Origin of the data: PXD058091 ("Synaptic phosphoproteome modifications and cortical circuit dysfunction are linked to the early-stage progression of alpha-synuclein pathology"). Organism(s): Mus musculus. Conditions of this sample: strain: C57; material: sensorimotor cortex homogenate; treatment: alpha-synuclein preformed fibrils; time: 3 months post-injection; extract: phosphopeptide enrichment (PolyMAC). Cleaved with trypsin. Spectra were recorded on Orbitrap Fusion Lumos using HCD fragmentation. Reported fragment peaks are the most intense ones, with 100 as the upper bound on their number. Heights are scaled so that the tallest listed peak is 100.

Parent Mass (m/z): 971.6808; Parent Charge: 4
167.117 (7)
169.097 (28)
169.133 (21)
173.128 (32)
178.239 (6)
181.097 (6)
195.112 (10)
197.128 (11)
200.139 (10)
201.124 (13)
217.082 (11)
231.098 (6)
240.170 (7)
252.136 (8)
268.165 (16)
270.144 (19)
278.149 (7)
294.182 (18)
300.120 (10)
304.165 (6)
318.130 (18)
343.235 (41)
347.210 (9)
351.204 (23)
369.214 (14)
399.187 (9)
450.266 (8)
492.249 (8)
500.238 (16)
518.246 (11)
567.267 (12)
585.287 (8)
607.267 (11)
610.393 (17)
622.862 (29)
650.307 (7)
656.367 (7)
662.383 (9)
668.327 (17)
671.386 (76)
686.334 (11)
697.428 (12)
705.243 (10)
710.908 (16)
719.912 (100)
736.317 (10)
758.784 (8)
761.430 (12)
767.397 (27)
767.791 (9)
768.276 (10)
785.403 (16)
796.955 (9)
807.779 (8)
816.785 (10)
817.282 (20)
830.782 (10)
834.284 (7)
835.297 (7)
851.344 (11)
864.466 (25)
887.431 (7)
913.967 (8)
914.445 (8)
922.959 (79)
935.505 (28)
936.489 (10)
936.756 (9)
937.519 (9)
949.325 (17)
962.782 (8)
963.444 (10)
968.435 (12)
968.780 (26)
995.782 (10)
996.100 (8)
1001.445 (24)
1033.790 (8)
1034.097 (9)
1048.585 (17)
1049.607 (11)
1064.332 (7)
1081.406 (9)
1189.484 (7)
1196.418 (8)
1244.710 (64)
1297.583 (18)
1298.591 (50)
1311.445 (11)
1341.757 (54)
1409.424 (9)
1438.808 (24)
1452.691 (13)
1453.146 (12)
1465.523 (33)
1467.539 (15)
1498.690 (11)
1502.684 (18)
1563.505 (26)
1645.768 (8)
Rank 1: TVSETPAVPPVS(ph)EDEDDDDDAT(ph)PPPVIAPRPEHTK
Probability: 90%
Calculated monoisotopic mass: 3882.6762 Da
Intensity explained: 43%
Cleavages seen: 10 of 34
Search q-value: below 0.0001
Species: Mus musculus
Neutral mass: 3882.694 Da
Order not fixed by the main ion series: T1-V2, S3-T5, P6-A7, P9-T22, P25-V26, P29-K35
Labelled peaks: a2 173.128; b2 201.124; int(PAV) 268.165; b3-H2O 270.144; int(VPP) 294.182; int(SET-H2O) 300.120; int(SET) 318.130; int(TPAV) 369.214; b4-H2O 399.187; b5-H2O 500.238; b5 518.246; y11 2+ 622.862; y12-H2O 2+ 662.383; b7-H2O 668.327; y12 2+ 671.386; b7 686.334; int(PPVS(ph)ED) 705.243; y13-H2O 2+ 710.908; y13 2+ 719.912; y14-H3PO4 2+ 761.430; b8-H2O 767.397; b8 785.403; y15-H3PO4 2+ 796.955; y7 864.466; y8 935.505; y9 1048.585; y11 1244.710; y12 1341.757; y13 1438.808